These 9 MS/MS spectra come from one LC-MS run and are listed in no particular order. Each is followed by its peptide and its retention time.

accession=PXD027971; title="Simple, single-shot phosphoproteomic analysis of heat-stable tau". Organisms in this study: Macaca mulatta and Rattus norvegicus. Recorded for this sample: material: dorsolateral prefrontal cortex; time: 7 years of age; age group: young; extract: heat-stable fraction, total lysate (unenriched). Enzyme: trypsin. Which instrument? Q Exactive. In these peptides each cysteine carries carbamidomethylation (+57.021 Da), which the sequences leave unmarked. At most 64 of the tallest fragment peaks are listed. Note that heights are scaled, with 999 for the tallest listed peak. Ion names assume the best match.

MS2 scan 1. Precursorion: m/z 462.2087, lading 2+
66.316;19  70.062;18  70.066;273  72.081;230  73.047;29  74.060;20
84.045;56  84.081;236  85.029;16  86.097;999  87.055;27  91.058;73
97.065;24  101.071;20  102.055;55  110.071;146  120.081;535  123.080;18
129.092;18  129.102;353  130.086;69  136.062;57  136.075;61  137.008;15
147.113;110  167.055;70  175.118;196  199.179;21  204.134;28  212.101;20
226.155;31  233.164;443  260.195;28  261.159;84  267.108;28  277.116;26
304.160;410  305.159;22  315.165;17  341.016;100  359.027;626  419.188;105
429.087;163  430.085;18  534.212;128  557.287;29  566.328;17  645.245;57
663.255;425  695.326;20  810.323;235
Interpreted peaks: {"84.05": "immonium E-H2O", "86.10": "immonium L/I", "102.06": "immonium E", "120.08": "immonium F", "175.12": "y1", "233.16": "a2", "261.16": "b2", "277.12": "int FE", "304.16": "y2", "419.19": "y3", "534.21": "y4", "645.25": "y5-H2O", "663.26": "y5", "810.32": "y6"}
Leading candidate: LFEDDER
Confidence: firm, 99%
Lower-ranked matches: none in contention
Eluted at 46.1 min

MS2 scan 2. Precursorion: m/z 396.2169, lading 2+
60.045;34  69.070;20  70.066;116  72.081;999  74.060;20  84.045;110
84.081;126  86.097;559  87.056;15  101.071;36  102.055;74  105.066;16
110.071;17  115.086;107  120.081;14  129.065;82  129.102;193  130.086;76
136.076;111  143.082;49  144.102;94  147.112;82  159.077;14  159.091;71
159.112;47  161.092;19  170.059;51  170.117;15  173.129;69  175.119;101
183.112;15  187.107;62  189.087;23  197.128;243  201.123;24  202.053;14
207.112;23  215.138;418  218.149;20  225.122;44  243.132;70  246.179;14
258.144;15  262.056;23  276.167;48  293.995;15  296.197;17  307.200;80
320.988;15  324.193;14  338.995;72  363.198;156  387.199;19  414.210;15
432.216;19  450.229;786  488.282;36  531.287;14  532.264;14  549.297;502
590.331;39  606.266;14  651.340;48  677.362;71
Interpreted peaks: {"60.05": "immonium S", "72.08": "immonium V", "74.06": "immonium T", "84.05": "immonium E-H2O", "86.10": "immonium L/I", "102.06": "a1", "159.11": "int VS-CO", "161.09": "int ST-CO", "175.12": "y1", "187.11": "int VS", "189.09": "int ST", "215.14": "a2", "225.12": "b2-H2O", "243.13": "b2", "276.17": "y2", "324.19": "b3-H2O", "363.20": "y3", "432.22": "y4-H2O", "450.23": "y4", "531.29": "y5-H2O", "549.30": "y5"}
Leading candidate: EIVSSTR
Confidence: firm, 99%
Lower-ranked matches: none in contention
Eluted at 26.3 min

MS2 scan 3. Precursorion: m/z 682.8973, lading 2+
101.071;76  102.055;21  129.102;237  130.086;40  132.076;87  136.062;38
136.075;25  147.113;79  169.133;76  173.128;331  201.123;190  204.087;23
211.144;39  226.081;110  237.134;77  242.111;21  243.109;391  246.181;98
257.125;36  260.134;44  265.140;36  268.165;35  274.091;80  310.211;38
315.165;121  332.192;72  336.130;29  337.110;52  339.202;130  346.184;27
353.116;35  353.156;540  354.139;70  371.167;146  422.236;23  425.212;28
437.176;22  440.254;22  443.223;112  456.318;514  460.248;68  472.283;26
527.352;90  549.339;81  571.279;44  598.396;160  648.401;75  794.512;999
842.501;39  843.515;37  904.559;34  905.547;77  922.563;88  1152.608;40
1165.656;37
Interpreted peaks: {"101.07": "immonium Q", "129.10": "y1-H2O", "130.09": "y1-NH3", "147.11": "y1", "173.13": "a2", "201.12": "b2", "211.14": "int PI", "243.11": "int NQ", "246.18": "y2", "257.13": "int QQ", "268.17": "int PVA", "310.21": "int PIV", "315.17": "b3", "339.20": "int PVAA", "371.17": "int NQQ", "425.21": "b4-H2O", "443.22": "b4", "456.32": "y4", "527.35": "y5", "549.34": "int PVAAPI", "571.28": "b5", "598.40": "y6", "794.51": "y8", "905.55": "y9-NH3", "922.56": "y9"}
Leading candidate: TVNQQPVAAPIVK
Confidence: firm, 99%
Lower-ranked matches: none in contention
Eluted at 60.4 min

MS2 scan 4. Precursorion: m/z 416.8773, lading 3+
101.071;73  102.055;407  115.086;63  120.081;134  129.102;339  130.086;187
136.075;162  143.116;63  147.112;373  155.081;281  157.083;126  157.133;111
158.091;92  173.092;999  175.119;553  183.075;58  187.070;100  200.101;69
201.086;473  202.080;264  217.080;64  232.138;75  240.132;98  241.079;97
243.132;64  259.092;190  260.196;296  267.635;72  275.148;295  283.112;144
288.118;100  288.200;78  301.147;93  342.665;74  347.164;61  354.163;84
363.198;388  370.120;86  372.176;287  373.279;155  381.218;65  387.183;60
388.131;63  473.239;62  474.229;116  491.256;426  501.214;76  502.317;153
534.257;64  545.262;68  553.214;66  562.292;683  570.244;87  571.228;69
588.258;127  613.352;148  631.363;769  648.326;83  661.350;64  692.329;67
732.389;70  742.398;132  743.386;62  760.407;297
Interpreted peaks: {"101.07": "immonium Q", "102.06": "immonium E", "158.09": "y1-NH3", "175.12": "y1", "202.08": "b2", "288.12": "int SEA", "301.15": "b3", "363.20": "y3", "387.18": "int VSEA", "473.24": "y4-H2O", "474.23": "y4-NH3", "491.26": "y4", "545.26": "y5-NH3", "562.29": "y5", "570.24": "b6-H2O", "571.23": "b6-NH3", "588.26": "b6", "661.35": "y6", "732.39": "y7"}
Leading candidate: SNVSEAVAQSTR
Confidence: firm, 99%
Lower-ranked matches: none in contention
Eluted at 45.1 min

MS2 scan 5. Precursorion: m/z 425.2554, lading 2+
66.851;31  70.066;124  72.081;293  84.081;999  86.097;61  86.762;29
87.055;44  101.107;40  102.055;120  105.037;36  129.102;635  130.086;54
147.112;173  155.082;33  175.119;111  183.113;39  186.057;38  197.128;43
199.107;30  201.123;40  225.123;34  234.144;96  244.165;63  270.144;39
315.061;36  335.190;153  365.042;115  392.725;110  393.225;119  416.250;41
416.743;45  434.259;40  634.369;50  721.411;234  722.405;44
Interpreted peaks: {"72.08": "immonium V", "84.08": "immonium K-NH3", "86.10": "immonium L/I", "101.11": "a1", "129.10": "y1-H2O", "130.09": "y1-NH3", "147.11": "y1", "199.11": "b2-NH3", "234.14": "y2", "335.19": "y3", "416.25": "b4", "416.74": "prec-NH3 2+", "434.26": "y4", "634.37": "y6", "721.41": "y7"}
Leading candidate: KSSLVTSK
Confidence: firm, 99%
Lower-ranked matches: none in contention
Eluted at 24.3 min

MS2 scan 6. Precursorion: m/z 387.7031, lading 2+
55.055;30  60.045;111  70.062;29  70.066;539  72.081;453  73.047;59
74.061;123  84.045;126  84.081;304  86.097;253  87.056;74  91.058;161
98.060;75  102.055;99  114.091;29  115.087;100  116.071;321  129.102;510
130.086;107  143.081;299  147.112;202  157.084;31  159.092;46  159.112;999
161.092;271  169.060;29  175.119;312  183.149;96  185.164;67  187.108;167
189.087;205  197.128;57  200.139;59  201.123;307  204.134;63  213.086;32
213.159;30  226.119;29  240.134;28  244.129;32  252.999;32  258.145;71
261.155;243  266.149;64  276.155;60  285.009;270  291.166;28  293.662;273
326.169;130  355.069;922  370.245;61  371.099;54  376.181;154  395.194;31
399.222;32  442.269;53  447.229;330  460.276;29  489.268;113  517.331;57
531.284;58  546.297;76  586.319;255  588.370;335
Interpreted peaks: {"60.05": "a1", "70.07": "immonium P", "74.06": "immonium T", "84.08": "immonium K-NH3", "86.10": "immonium L/I", "87.06": "immonium N", "129.10": "y1-H2O", "130.09": "y1-NH3", "147.11": "y1", "161.09": "a2", "189.09": "b2", "244.13": "y2-NH3", "258.15": "a3", "261.16": "y2", "293.66": "y5 2+", "326.17": "int PLD", "376.18": "y3", "399.22": "b4", "489.27": "y4", "586.32": "y5"}
Leading candidate: STPLDNK
Confidence: firm, 98%
Lower-ranked matches: none in contention
Eluted at 26.8 min

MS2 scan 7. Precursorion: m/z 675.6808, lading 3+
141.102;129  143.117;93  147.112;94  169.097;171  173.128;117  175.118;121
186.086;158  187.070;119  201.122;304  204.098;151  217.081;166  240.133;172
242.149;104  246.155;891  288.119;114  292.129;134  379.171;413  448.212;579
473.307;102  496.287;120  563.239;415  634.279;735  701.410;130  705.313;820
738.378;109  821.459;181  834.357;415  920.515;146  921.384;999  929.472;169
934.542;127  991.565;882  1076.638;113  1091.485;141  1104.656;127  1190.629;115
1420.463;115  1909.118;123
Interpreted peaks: {"141.10": "a2", "169.10": "b2", "173.13": "int LS-CO", "175.12": "y1", "187.07": "int AD", "201.12": "int LS", "217.08": "int SE", "240.13": "b3", "246.16": "y2", "288.12": "int SEA", "448.21": "y4", "496.29": "b11 2+", "563.24": "y5", "634.28": "y6", "705.31": "y7", "821.46": "b9", "834.36": "y8", "921.38": "y9", "934.54": "b10", "991.57": "b11", "1091.49": "y11", "1104.66": "b12"}
Leading candidate: APAIRPGGTLGLSEAADSDAR
Confidence: firm, 99%
Lower-ranked matches: none in contention
Eluted at 88.9 min

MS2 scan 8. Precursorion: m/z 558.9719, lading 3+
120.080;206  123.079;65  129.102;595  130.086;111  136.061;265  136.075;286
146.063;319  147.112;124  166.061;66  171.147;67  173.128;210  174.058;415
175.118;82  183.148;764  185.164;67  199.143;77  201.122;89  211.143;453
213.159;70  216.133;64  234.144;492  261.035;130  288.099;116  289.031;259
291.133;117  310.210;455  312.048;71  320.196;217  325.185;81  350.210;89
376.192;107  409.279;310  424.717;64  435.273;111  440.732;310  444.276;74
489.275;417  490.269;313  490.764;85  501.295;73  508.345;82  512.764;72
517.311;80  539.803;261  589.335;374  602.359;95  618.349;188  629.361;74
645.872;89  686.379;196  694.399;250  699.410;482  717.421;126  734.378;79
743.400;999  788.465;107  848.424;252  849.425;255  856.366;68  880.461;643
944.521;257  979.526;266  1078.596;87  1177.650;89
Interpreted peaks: {"129.10": "y1-H2O", "130.09": "y1-NH3", "146.06": "a1", "147.11": "y1", "171.15": "int VV-CO", "173.13": "int IS-CO", "174.06": "b1", "183.15": "int PI-CO", "185.16": "int IV-CO", "199.14": "int VV", "201.12": "int IS", "211.14": "int PI", "213.16": "int IV", "216.13": "y2-H2O", "234.14": "y2", "288.10": "b2", "310.21": "int PIV", "325.19": "int NPI", "409.28": "int PIVV", "440.73": "y10 2+", "444.28": "y4", "490.27": "y11 2+", "501.30": "y5", "508.35": "int PIVVV", "539.80": "y12 2+", "589.34": "y13 2+", "629.36": "y7", "645.87": "y14 2+", "686.38": "y8", "694.40": "y15 2+", "743.40": "y9", "880.46": "y10", "979.53": "y11", "1078.60": "y12", "1177.65": "y13"}
Leading candidate: (+42.01)-MNPIVVVHGGGAGPISK
Confidence: firm, 99%
Lower-ranked matches: none in contention
Eluted at 115.4 min

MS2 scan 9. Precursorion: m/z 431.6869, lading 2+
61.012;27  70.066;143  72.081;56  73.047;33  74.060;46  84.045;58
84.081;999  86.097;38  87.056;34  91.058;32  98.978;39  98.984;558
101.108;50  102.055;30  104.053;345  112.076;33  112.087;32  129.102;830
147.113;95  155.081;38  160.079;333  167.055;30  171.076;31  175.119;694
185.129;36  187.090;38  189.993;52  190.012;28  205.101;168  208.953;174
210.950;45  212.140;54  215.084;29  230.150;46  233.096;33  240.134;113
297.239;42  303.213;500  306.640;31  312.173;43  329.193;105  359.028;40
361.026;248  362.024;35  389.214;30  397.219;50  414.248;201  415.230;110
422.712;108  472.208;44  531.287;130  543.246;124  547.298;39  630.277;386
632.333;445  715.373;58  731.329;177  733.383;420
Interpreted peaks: {"74.06": "immonium T", "104.05": "immonium M", "112.09": "immonium R-NH3", "175.12": "y1", "205.10": "a2", "215.08": "b2-H2O", "233.10": "b2", "306.64": "y5-H2O 2+", "472.21": "y3", "543.25": "y4", "630.28": "y5", "731.33": "y6"}
Leading candidate: MTSACHR
Confidence: firm, 99%
Lower-ranked matches: none in contention
Eluted at 15.6 min